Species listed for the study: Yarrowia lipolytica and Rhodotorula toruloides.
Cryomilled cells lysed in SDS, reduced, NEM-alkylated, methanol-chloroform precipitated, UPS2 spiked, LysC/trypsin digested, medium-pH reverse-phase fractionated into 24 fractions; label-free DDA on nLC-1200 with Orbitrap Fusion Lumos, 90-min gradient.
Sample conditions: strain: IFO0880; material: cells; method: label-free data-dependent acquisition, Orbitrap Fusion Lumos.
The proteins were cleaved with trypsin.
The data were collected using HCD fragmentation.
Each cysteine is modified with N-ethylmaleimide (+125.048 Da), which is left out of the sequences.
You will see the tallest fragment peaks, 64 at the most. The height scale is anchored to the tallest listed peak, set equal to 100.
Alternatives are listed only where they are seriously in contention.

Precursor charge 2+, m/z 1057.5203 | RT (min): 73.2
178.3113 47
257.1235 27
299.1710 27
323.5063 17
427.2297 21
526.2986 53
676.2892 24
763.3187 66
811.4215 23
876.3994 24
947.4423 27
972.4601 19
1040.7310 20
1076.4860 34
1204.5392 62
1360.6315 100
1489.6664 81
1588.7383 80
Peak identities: y6 = 676.2892, y7 +S = 763.3187, y8 +I = 876.3994, y9 +A = 947.4423, y10 +E = 1076.4860, y11 +Q = 1204.5392, y13 +GV = 1360.6315, y14 +E = 1489.6664, y15 +V = 1588.7383, y18^2 +QQV = 972.4601, b3 +AVQ = 299.1710, b4 +Q = 427.2297, b5 +V = 526.2986, b8 +VEG = 811.4215, internal QQ = 257.1235
Call: AVQQVVEGVQEAISGEGEER - 99%
Modifications: none
Theoretical neutral mass: 2113.0287 Da
Explained intensity: 89%
Bond coverage: 13 of 19
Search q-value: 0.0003
Observed mass: 2113.026 Da
Residues whose order the peaks leave open: A1-V2, G15-R20